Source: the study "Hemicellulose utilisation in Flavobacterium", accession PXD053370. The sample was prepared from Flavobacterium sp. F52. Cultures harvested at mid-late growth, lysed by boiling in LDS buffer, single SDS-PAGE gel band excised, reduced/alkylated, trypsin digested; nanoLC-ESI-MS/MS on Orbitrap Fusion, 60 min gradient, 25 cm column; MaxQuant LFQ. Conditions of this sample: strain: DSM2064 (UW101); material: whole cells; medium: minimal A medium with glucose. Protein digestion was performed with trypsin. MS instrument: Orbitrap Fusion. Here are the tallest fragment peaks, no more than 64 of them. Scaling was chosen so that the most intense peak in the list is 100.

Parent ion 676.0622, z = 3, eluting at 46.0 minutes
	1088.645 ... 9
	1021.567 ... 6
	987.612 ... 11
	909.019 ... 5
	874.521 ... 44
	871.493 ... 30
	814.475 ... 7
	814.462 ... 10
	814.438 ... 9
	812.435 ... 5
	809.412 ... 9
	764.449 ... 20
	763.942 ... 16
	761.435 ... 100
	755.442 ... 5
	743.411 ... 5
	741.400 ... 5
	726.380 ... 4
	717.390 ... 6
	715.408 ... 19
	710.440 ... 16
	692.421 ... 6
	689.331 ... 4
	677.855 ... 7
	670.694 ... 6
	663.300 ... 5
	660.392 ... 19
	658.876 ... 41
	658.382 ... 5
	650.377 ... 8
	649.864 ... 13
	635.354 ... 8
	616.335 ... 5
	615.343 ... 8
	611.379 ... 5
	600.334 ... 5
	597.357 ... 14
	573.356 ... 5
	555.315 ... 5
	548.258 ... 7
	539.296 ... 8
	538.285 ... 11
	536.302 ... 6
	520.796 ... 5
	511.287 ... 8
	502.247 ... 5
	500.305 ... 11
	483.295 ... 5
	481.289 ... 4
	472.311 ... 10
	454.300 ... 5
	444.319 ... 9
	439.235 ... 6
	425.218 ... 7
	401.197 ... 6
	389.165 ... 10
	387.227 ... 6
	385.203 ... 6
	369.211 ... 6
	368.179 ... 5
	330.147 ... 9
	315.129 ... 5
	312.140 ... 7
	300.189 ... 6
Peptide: VLSSLPLPMTIITSEAIIK
Reliability: very high, 99%
Modifications: none
Elemental formula: C93H164N20O27S
Calculated mass: 2025.1796 Da
Matched intensity: 62%
Bond coverage: 12 of 18
Order taken from the database: V1-S3, P8-M9, A16-K19
Assignments:
	1088.645 ... 9 y10
	1021.567 ... 6 b10-H2O
	987.612 ... 11 y9
	909.019 ... 5 n/a
	874.521 ... 44 y8
	871.493 ... 30 n/a
	814.475 ... 7 n/a
	814.462 ... 10 n/a
	814.438 ... 9 n/a
	812.435 ... 5 n/a
	809.412 ... 9 n/a
	764.449 ... 20 y14(2+) iso1
	763.942 ... 16 y14(2+)
	761.435 ... 100 y7
	755.442 ... 5 y14-NH3(2+)
	743.411 ... 5 n/a
	741.400 ... 5 n/a
	726.380 ... 4 n/a
	717.390 ... 6 n/a
	715.408 ... 19 y13(2+)
	710.440 ... 16 b7
	692.421 ... 6 b7-H2O
	689.331 ... 4 n/a
	677.855 ... 7 n/a
	670.694 ... 6 n/a
	663.300 ... 5 n/a
	660.392 ... 19 y6
	658.876 ... 41 y12(2+)
	658.382 ... 5 n/a
	650.377 ... 8 n/a
	649.864 ... 13 y12-H2O(2+)
	635.354 ... 8 n/a
	616.335 ... 5 n/a
	615.343 ... 8 n/a
	611.379 ... 5 n/a
	600.334 ... 5 n/a
	597.357 ... 14 b6
	573.356 ... 5 y5
	555.315 ... 5 n/a
	548.258 ... 7 n/a
	539.296 ... 8 n/a
	538.285 ... 11 n/a
	536.302 ... 6 n/a
	520.796 ... 5 n/a
	511.287 ... 8 n/a
	502.247 ... 5 n/a
	500.305 ... 11 b5
	483.295 ... 5 n/a
	481.289 ... 4 n/a
	472.311 ... 10 a5
	454.300 ... 5 n/a
	444.319 ... 9 y4
	439.235 ... 6 internal-PLPM
	425.218 ... 7 n/a
	401.197 ... 6 n/a
	389.165 ... 10 internal-TSEA
	387.227 ... 6 b4
	385.203 ... 6 internal-SSLP
	369.211 ... 6 b4-H2O
	368.179 ... 5 n/a
	330.147 ... 9 internal-PMT
	315.129 ... 5 n/a
	312.140 ... 7 n/a
	300.189 ... 6 b3